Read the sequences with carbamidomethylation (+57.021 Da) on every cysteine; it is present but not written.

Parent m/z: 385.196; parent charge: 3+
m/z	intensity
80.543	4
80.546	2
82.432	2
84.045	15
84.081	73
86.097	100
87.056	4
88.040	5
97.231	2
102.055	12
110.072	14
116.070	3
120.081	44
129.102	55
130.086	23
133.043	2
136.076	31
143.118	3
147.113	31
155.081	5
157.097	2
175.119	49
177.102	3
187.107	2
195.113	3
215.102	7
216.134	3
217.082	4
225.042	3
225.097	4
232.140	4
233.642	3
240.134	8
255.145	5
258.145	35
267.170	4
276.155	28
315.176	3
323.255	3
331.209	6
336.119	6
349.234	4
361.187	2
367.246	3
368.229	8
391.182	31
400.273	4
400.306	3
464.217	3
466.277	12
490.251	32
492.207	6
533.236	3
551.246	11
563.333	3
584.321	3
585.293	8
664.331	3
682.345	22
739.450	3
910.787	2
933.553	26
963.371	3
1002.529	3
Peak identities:
84.05,Imm-E-H2O
84.08,Imm-K-NH3
86.10,Imm-L/I
88.04,Imm-D
102.06,Imm-E
129.10,y1-H2O
130.09,y1-NH3
136.08,Imm-Y
147.11,y1
187.11,int. VD-CO
215.10,int. VD
216.13,b2
258.15,y2-H2O
276.16,y2
336.12,int. YDG
361.19,b3-H2O
391.18,y3
464.22,int. KYDG
490.25,y4
533.24,b5-H2O
551.25,b5
664.33,b6
Assignment: SKYDGLVDEK (99%)
Modifications: none
Formula: C50H80N12O19
Share of listed intensity explained: 63%
Cleavages seen: 6 of 9
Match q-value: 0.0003
Taxon: Schistosoma mansoni
Residues whose order the peaks leave open: S1-K2, Y3-G5

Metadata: The sample originates from Schistosoma mansoni. Digestion enzyme: trypsin.